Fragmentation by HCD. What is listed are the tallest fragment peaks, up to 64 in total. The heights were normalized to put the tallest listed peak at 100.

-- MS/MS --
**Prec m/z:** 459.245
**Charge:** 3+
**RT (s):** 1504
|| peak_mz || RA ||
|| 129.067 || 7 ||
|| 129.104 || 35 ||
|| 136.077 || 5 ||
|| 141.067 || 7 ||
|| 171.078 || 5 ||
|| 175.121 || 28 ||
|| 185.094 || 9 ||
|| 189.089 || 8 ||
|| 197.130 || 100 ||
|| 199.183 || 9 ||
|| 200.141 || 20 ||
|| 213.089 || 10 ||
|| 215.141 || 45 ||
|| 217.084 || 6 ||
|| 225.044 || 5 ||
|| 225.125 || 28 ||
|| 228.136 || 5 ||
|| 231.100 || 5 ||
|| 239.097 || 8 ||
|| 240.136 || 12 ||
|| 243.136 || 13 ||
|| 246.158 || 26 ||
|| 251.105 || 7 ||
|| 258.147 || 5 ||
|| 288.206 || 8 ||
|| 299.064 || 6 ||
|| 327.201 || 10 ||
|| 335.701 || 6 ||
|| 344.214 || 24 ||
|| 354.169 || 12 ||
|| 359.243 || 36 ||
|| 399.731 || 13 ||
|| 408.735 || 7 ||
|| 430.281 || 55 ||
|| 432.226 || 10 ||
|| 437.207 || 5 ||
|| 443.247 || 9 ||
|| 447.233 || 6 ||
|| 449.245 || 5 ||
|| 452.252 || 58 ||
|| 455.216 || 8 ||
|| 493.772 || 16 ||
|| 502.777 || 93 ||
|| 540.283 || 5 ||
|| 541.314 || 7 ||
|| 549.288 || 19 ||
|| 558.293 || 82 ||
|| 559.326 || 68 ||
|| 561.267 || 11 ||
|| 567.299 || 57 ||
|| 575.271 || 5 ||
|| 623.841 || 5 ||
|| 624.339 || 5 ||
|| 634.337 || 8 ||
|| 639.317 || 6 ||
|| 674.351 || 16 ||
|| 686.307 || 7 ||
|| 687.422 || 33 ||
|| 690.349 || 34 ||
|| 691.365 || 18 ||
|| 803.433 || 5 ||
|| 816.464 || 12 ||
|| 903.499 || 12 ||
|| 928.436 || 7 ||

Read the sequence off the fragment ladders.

Precursor at m/z 459.245 and 3+, hence neutral mass 1374.713 Da.

Stepping through the y ions from the C-terminus, beginning from water plus a proton (19.018):
y1 175.121: +156.103 = R
y2 246.158: +71.037 = A
y3 359.243: +113.085 = L/I
y4 430.281: +71.038 = A
y5 559.326: +129.045 = E
y6 687.422: +128.096 = K
y7 816.464: +129.042 = E
y8 903.499: +87.035 = S
Difference between MH+ and the last y ion: 472.22 = residues left unassigned

The steps fix <472.22>SEKEALAR, where a mass stands for residues that they leave open. I and L are not distinguished.

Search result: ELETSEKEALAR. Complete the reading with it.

Gap 472.22 -> ELET (472.217)
Peptide mass: 1374.699 Da (calculated).

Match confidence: 0.99
Peak annotations:
- y9^2, 502.78
- y10-H2O^2, 558.29
- y5, 559.33
- y8^2, 452.25
- y10^2, 567.30
- y4, 430.28
- a2, 215.14
- y3, 359.24
- y6, 687.42
- b2-H2O, 225.13
- y1, 175.12
- y2, 246.16
- y6^2, 344.21
- y9-H2O^2, 493.77
- b2, 243.14
- y7-H2O^2, 399.73
- internal EK-H2O, 240.14
- b3-H2O, 354.17
- y8, 903.50
- y7, 816.46
- internal ET-H2O, 213.09
- y8-H2O^2, 443.25
- b4-H2O, 455.22
- internal TS, 189.09
- y7^2, 408.74
- y5-H2O, 541.31
- b8-H2O, 928.44
- internal SE, 217.08
- y6-NH3^2, 335.70
- internal EK, 258.15
- internal ET, 231.10
- y11^2 13C, 624.34
- y11^2, 623.84
- internal TS-H2O, 171.08